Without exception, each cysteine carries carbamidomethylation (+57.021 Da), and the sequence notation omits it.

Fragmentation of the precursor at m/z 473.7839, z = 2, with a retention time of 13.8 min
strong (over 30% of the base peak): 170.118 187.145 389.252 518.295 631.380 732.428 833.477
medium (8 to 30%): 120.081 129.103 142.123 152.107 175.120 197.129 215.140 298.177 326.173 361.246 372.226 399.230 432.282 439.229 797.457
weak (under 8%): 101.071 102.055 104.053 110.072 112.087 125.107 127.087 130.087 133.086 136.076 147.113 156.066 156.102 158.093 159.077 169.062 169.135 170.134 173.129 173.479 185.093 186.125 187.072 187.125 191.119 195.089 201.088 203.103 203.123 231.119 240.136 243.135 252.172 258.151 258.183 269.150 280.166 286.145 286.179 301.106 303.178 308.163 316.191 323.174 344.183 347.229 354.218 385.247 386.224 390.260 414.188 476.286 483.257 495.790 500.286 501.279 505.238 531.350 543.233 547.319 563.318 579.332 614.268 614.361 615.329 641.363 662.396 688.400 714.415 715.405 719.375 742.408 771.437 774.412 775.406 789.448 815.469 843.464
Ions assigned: 175.12: y1 +R | 389.25: y2 +K[hydroxyisobutyryl] | 518.30: y3 +E | 631.38: y4 +L | 732.43: y5 +T | 833.48: y6 +T | 215.14: b2 +IT | 316.19: b3 +T | 158.09: y1-NH3 | 372.23: y2-NH3 | 500.29: y3-H2O | 714.42: y5-H2O | 715.41: y5-NH3 | 815.47: y6-H2O | 197.13: b2-H2O | 298.18: b3-H2O | 187.15: a2 | 185.09: internal TT-H2O | 203.10: internal TT | 243.14: internal LE | 326.17: internal EK[hydroxyisobutyryl]-H2O | 344.18: internal EK[hydroxyisobutyryl] | 102.06: imm(E) | 112.09: imm(R-NH3)
Shortlist: {"ITTLEK[hydroxyisobutyryl]R": "high"}
PTMs: hydroxyisobutyrylation on K6
Chemical formula: C41H75N11O14
Calculated monoisotopic mass: 945.5495 Da
Precursor mass error: +4.0 ppm
Bonds covered: 6 of 6
Observed mass: 945.553 Da
Residues the ladder does not order: none

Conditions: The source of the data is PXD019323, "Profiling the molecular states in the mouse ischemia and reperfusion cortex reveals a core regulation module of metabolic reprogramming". This sample is of Mus musculus origin. Proteolytic enzyme: trypsin. Fragmentation was carried out by HCD, with Q Exactive Plus as the instrument.